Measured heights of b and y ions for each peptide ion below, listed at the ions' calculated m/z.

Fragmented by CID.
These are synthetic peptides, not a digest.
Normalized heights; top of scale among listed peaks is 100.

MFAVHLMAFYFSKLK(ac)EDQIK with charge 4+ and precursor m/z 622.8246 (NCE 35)
252.145 1 y4^2
279.116 7 b2
293.644 1 b5^2
350.153 5 b3
377.552 3 y9^3
388.255 2 y3
401.719 2 y6^2
415.706 2 b7^2
426.575 2 y10^3
451.225 2 b8^2
458.261 6 y7^2
480.929 6 y11^3
503.282 5 y4
522.308 5 y8^2
524.759 5 b9^2
525.261 2 b13^3
529.952 6 y12^3
553.631 2 y13^3
562.956 2 b14^3
565.824 15 y9^2
586.281 5 b5
597.311 5 y14^3
606.291 9 b10^2
632.325 2 y5
635.006 1 y15^3
639.359 16 y10^2
662.672 1 b16^3
679.825 1 b11^2
680.692 8 y16^3
699.365 3 b6
701.014 1 b17^3
713.715 8 y17^3
720.890 34 y11^2
723.341 3 b12^2
737.394 97 y18^3
781.395 1 b19^3
786.417 100 y19^3
787.388 87 b13^2
794.424 14 y12^2
802.430 3 y6
830.405 18 b7
843.930 1 b14^2
895.463 9 y14^2
901.442 5 b8
915.515 1 y7
952.005 5 y15^2
1048.511 3 b9
1051.018 1 b17^2
1211.574 1 b10

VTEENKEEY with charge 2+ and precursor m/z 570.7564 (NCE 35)
182.081 34 y1
201.123 17 b2
311.124 13 y2
330.166 3 b3
415.698 5 b7^2
440.166 4 y3
459.209 11 b4
470.698 18 y7^2
480.219 72 b8^2
521.222 19 y8^2
682.304 26 y5
701.346 9 b6
811.347 26 y6
830.389 52 b7
940.389 71 y7
959.432 100 b8
1041.437 9 y8

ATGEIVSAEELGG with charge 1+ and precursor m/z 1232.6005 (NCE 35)
571.309 5 b6
658.341 3 b7
662.299 6 y7
729.378 6 b8
761.368 4 y8
858.420 10 b9
874.452 3 y9
987.463 41 b10
1060.516 3 y11
1100.547 100 b11
1157.568 44 b12

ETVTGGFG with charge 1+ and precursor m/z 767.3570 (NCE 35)
337.151 4 y4
431.214 11 b4
438.198 47 y5
488.235 9 b5
537.267 19 y6
545.257 30 b6
638.314 2 y7
692.325 100 b7

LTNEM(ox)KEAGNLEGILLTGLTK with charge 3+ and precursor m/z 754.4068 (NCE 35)
248.160 4 y2
329.182 1 b3
361.245 7 y3
367.181 2 b6^2
373.245 2 y7^2
418.266 34 y4
429.787 1 y8^2
431.702 2 b7^2
458.225 6 b4
467.221 3 b8^2
495.732 1 b9^2
519.314 53 y5
522.819 4 y10^2
552.753 11 b10^2
579.361 7 y11^2
605.260 16 b5
609.295 49 b11^2
632.398 68 y6
636.382 4 y12^2
664.893 42 y13^2
673.816 61 b12^2
700.411 4 y14^2
702.327 39 b13^2
733.355 20 b6
745.482 99 y7
758.869 9 b14^2
764.933 2 y15^2
815.411 46 b15^2
828.980 4 y16^2
858.566 32 y8
862.398 12 b7
871.953 36 b16^2
902.498 12 y17^2
915.587 100 y9
922.477 42 b17^2
933.435 14 b8
950.988 6 b18^2
967.019 5 y18^2
990.456 7 b9
1007.530 16 b19^2
1024.041 20 y19^2
1044.630 49 y10
1058.054 9 b20^2
1074.564 6 y20^2
1104.499 9 b10
1157.714 5 y11
1217.583 6 b11
1328.778 2 y13

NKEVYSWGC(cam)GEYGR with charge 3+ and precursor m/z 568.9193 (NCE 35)
175.119 1 y1
186.598 4 b3^2
232.140 9 y2
243.145 4 b2
291.138 2 y5^2
317.663 1 b5^2
361.179 2 b6^2
371.153 46 y6^2
372.188 8 b3
395.204 43 y3
399.664 52 y7^2
454.219 33 b7^2
471.256 13 b4
482.730 69 b8^2
492.703 24 y8^2
524.246 25 y4
536.219 27 y9^2
562.745 9 b9^2
581.268 100 y5
591.256 14 b10^2
617.751 13 y10^2
634.320 21 b5
655.777 23 b11^2
667.285 12 y11^2
721.352 28 b6
731.806 4 y12^2
737.309 15 b12^2
741.298 35 y6
765.820 3 b13^2
795.854 3 y13^2
798.320 45 y7
907.431 32 b7
964.452 15 b8
984.399 1 y8
1124.483 1 b9

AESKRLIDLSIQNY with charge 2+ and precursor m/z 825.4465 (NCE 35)
296.124 7 y2
424.183 18 y3
457.259 2 b8^2
513.801 4 b9^2
537.267 8 y4
557.317 7 b10^2
572.315 6 b5
613.859 8 b11^2
617.843 2 y10^2
624.299 10 y5
677.888 41 b12^2
681.891 3 y11^2
685.399 9 b6
725.407 55 y12^2
734.910 38 b13^2
737.383 37 y6
789.928 5 y13^2
798.483 51 b7
852.410 6 y7
913.510 100 b8
965.494 2 y8
1026.594 82 b9
1078.578 3 y9
1113.626 17 b10
1226.710 53 b11
1234.679 4 y10
1354.769 17 b12

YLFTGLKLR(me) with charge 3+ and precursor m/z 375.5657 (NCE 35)
277.155 13 b2
300.713 1 y5^2
351.237 3 y6^2
424.771 100 y7^2
481.313 31 y8^2

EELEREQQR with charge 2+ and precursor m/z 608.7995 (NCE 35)
175.119 4 y1
259.092 2 b2
358.694 54 y5^2
423.215 4 y6^2
431.236 24 y3
479.757 100 y7^2
501.219 4 b4
544.278 78 y8^2
560.279 28 y4
657.320 6 b5
786.363 20 b6
914.421 8 b7
1042.480 28 b8

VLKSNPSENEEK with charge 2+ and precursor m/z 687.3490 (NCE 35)
276.155 8 y2
341.255 6 b3
405.198 2 y3
416.688 2 y7^2
428.287 6 b4
473.709 1 y8^2
519.241 17 y4
542.330 11 b5
549.775 2 b10^2
581.273 3 y10^2
614.296 4 b11^2
637.815 2 y11^2
639.382 3 b6
648.284 4 y5
726.414 2 b7
735.316 7 y6
832.368 100 y7
855.457 11 b8
946.411 24 y8
969.500 4 b9
1033.443 46 y9
1098.543 24 b10
1227.585 15 b11

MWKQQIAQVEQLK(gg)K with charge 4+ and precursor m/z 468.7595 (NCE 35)
147.113 1 y1
251.671 2 y3^2
315.700 8 y4^2
318.127 8 b2
329.526 4 y7^3
351.673 2 b5^2
353.205 2 y8^3
380.222 3 y5^2
389.251 24 y2
408.215 6 b6^2
429.756 10 y6^2
433.586 2 y10^3
443.734 5 b7^2
446.222 6 b3
476.272 1 y11^3
493.785 8 y7^2
502.335 39 y3
507.763 31 b8^2
518.970 26 y12^3
529.304 10 y8^2
557.297 59 b9^2
574.281 4 b4
575.975 10 b13^3
580.997 100 y13^3
585.846 3 y9^2
621.819 16 b10^2
630.393 55 y4
649.875 2 y10^2
685.848 18 b11^2
702.339 3 b5
713.904 1 y11^2
742.390 3 b12^2
759.436 6 y5
815.423 3 b6
858.504 3 y6
886.460 4 b7
986.563 1 y7